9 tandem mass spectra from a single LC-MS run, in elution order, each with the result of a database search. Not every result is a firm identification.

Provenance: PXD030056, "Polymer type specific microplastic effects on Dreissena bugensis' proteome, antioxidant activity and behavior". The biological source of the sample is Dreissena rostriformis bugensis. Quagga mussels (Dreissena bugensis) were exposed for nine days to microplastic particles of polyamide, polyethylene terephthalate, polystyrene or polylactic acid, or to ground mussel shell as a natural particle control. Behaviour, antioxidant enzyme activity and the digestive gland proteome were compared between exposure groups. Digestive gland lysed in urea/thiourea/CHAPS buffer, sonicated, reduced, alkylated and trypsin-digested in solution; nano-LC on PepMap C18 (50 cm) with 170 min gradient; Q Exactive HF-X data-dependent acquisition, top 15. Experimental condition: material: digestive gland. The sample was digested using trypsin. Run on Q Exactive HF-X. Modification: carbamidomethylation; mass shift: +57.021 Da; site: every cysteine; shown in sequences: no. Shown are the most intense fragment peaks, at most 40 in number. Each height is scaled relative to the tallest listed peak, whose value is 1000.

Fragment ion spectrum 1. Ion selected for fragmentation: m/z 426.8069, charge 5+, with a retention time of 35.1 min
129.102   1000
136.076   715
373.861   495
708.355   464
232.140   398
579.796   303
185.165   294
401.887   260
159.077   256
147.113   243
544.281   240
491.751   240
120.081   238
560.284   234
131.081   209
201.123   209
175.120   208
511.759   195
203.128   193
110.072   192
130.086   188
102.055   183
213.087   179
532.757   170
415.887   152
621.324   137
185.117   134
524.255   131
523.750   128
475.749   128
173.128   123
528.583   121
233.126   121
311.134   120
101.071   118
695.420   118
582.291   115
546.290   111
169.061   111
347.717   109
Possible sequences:
* EAQSIEDAQAHRPHNVDGR, high
Theoretical neutral mass: 2128.9998 Da | Stretches of unproven order: E1-Q9, R12-H14, N15-D17
Peak identities: 175.120 -> y1, 232.140 -> y2, 560.284 -> y5, 475.749 -> y8(2+), 544.281 -> y9(2+), 579.796 -> y10(2+), 524.255 -> b14(3+), 311.134 -> b3-H2O, 102.055 -> a1, 101.071 -> imm Q, 110.072 -> imm H

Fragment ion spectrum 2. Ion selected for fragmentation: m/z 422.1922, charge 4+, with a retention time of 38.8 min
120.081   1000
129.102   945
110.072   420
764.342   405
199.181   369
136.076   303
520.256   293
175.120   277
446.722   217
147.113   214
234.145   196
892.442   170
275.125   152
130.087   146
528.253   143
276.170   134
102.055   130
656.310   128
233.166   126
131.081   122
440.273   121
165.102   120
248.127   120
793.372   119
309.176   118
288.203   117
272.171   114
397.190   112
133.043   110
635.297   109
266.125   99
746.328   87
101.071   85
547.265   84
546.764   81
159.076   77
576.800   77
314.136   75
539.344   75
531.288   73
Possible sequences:
* FQSACDAIHQHSER, high
Theoretical neutral mass: 1684.7376 Da | Stretches of unproven order: F1-C5, D6-I8, H11-E13
Peak identities: 175.120 -> y1, 528.253 -> y4, 656.310 -> y5, 793.372 -> y6, 397.190 -> y6(2+), 546.764 -> y9(2+), 101.071 -> imm Q, 102.055 -> imm E, 110.072 -> imm H, 120.081 -> imm F, 133.043 -> imm C(cam), 547.265 -> y9(2+) isotope

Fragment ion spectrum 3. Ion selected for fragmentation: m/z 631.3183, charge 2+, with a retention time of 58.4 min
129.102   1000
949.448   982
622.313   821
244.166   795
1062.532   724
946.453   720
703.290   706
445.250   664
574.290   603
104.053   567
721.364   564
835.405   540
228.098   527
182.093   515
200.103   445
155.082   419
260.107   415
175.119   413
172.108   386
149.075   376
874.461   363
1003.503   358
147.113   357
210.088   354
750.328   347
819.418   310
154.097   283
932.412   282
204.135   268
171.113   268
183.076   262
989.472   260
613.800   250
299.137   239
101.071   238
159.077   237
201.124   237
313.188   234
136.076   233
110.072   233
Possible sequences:
* QALNNFEAQAR, very high
Theoretical neutral mass: 1260.6211 Da | Stretches of unproven order: Q1-A2, A8-A10
Peak identities: 175.119 -> y1, 445.250 -> y4, 574.290 -> y5, 721.364 -> y6, 835.405 -> y7, 949.448 -> y8, 1062.532 -> y9, 200.103 -> b2, 313.188 -> b3, 932.412 -> y8-NH3, 182.093 -> b2-H2O, 183.076 -> b2-NH3, 101.071 -> a1, 172.108 -> a2, 622.313 -> prec-H2O(2+)

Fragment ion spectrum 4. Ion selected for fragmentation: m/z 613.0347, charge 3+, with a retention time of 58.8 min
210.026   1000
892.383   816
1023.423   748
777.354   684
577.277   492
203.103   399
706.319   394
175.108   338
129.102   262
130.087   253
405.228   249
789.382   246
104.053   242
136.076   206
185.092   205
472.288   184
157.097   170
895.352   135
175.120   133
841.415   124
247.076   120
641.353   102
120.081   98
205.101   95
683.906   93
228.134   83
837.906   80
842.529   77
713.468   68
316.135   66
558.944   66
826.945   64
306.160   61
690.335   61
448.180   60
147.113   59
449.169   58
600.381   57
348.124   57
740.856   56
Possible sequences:
* KKVDPSLQVEIKPSIR, high
Theoretical neutral mass: 1836.0833 Da | Stretches of unproven order: V3-D4, P5-E10, P13-I15
Peak identities: 175.120 -> y1, 472.288 -> y4, 600.381 -> y5, 713.468 -> y6, 683.906 -> y12(2+), 129.102 -> b2(2+), 228.134 -> y4-NH3(2+)

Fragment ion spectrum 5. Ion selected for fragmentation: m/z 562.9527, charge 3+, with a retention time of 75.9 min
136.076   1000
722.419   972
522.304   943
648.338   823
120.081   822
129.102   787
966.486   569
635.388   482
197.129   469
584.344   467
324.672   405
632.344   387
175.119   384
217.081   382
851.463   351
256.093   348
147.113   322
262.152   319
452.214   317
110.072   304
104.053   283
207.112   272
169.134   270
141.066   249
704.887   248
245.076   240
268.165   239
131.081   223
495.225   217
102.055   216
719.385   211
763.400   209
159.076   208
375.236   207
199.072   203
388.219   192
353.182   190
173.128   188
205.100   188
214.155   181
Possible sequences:
* SKLESMYSIPVAM[+15.9949]SK, low
Peak identities: 147.113 -> y1, 452.214 -> y4, 648.338 -> y6, 324.672 -> y6(2+), 129.102 -> y1-H2O, 388.219 -> y4-CH4SO, 584.344 -> y6-CH4SO, 268.165 -> PVA internal, 495.225 -> MYSI internal, 102.055 -> imm E, 104.053 -> imm M, 136.076 -> imm Y

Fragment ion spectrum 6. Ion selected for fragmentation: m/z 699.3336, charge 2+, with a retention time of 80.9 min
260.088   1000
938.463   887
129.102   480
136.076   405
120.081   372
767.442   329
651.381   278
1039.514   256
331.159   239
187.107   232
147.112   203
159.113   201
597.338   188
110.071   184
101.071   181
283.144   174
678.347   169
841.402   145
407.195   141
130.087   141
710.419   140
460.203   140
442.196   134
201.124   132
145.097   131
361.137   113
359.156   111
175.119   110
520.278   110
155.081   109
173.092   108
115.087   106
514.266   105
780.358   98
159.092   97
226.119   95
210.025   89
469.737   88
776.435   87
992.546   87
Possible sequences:
* SGDVTPYGTLMEK, very high
Theoretical neutral mass: 1396.6544 Da | Stretches of unproven order: S1-D3, G8-T9, M11-E12
Peak identities: 147.112 -> y1, 407.195 -> y3, 520.278 -> y4, 678.347 -> y6, 841.402 -> y7, 938.463 -> y8, 469.737 -> y8(2+), 1039.514 -> y9, 260.088 -> b3, 359.156 -> b4, 460.203 -> b5, 129.102 -> y1-H2O, 130.087 -> y1-NH3, 331.159 -> y6-NH3(2+), 442.196 -> b5-H2O, 201.124 -> VT internal, 136.076 -> imm Y

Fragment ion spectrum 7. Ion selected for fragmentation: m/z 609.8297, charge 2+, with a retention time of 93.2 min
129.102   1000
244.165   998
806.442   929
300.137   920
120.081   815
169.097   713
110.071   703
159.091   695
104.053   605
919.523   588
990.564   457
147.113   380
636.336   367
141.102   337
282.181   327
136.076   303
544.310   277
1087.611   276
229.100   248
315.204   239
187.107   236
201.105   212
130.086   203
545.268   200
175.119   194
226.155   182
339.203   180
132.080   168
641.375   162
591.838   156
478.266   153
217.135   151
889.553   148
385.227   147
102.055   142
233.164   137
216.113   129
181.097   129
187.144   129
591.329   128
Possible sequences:
* MPALGLGTYAPK, very high
Theoretical neutral mass: 1217.6478 Da | Stretches of unproven order: G5-L6, G7-T8
Peak identities: 147.113 -> y1, 244.165 -> y2, 315.204 -> y3, 478.266 -> y4, 636.336 -> y6, 806.442 -> y8, 919.523 -> y9, 990.564 -> y10, 1087.611 -> y11, 544.310 -> y11(2+), 229.100 -> b2, 300.137 -> b3, 129.102 -> y1-H2O, 130.086 -> y1-NH3, 226.155 -> y2-H2O, 201.105 -> a2, 141.102 -> PA-CO internal, 169.097 -> PA internal, 282.181 -> PAL internal, 339.203 -> PALG internal, 104.053 -> imm M, 136.076 -> imm Y

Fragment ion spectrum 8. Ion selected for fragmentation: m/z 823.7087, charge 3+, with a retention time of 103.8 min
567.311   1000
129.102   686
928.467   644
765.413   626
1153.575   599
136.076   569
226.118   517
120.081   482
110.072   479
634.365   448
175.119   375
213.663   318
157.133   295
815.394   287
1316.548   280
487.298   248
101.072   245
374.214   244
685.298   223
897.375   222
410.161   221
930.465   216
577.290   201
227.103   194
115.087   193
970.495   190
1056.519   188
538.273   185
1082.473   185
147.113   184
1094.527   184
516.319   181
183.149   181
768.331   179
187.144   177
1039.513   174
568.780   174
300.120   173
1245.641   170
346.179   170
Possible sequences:
* EFGDHVTEGQTDPQYMFLAQR, high
Theoretical neutral mass: 2468.1067 Da | Stretches of unproven order: E1-V6, T7-D12, A19-Q20
Peak identities: 175.119 -> y1, 374.214 -> y3, 487.298 -> y4, 634.365 -> y5, 765.413 -> y6, 928.467 -> y7, 1056.519 -> y8, 1153.575 -> y9, 577.290 -> y9(2+), 685.298 -> b6, 1316.548 -> b12, 1039.513 -> y8-NH3, 568.780 -> y9-NH3(2+), 768.331 -> b7-H2O, 897.375 -> b8-H2O, 1082.473 -> b10-H2O, 226.118 -> PQ internal, 101.072 -> imm Q, 110.072 -> imm H, 120.081 -> imm F, 136.076 -> imm Y

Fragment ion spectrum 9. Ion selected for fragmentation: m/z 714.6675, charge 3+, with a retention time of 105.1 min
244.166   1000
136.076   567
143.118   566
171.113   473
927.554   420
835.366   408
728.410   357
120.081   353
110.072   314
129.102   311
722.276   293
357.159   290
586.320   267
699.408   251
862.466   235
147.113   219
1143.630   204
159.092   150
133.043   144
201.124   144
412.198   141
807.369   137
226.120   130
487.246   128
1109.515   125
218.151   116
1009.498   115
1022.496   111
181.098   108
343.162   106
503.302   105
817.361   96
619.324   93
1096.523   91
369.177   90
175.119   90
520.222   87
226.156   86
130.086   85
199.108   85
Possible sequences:
* CPVYSDIPTSCYLVQDPK, very high
Theoretical neutral mass: 2140.9809 Da | Stretches of unproven order: C1-V3, S5-D6, P8-S10, Q15-D16
Peak identities: 147.113 -> y1, 244.166 -> y2, 487.246 -> y4, 586.320 -> y5, 699.408 -> y6, 862.466 -> y7, 1022.496 -> y8, 357.159 -> b3, 520.222 -> b4, 722.276 -> b6, 835.366 -> b7, 129.102 -> y1-H2O, 130.086 -> y1-NH3, 226.156 -> y2-H2O, 817.361 -> b7-H2O, 133.043 -> a1, 807.369 -> a7, 171.113 -> PT-CO internal, 181.098 -> PT-H2O internal, 199.108 -> PT internal, 343.162 -> VQD internal, 136.076 -> imm Y